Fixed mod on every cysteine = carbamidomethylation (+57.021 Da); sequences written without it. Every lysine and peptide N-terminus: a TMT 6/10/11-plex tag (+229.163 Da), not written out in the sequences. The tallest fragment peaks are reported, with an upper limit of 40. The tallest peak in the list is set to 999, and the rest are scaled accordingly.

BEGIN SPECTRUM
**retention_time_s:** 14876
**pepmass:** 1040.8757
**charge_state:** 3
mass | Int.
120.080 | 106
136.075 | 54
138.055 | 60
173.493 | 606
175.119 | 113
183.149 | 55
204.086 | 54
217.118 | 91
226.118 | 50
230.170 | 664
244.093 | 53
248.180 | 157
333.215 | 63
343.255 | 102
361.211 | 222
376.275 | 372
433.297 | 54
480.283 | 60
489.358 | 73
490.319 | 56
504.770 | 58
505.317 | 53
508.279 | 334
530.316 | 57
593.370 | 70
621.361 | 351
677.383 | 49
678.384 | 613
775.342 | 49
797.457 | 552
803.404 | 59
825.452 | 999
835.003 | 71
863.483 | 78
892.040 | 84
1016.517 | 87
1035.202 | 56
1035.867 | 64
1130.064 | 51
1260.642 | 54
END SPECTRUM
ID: ELEEISERLEEAGGATSVQIEMNK
Match confidence: 0.60
Ions assigned:
* 376.28 = y1
* 490.32 = y2
* 621.36 = y3
* 863.48 = y5
* 1260.64 = y21++
* 825.45 = b5-H2O
* 1035.20 = precursor-NH3+++
* 230.17 = cleaved tag

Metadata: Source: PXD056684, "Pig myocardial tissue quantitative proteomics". Species: Sus scrofa domesticus. The study asks how low cumulative doses of doxorubicin affect the myocardium of pigs with pre-existing left ventricular pressure overload from aortic banding. Sixteen pigs were split into control, doxorubicin, banding and banding plus doxorubicin groups, and the heart tissue was analysed by TMT10plex quantitative proteomics, with groups mixed within each multiplex run. Recorded for this sample: strain: Large White; material: myocardial tissue. Cleavage enzyme: trypsin. The fragmentation method was HCD, and the measurements were made on Orbitrap Fusion.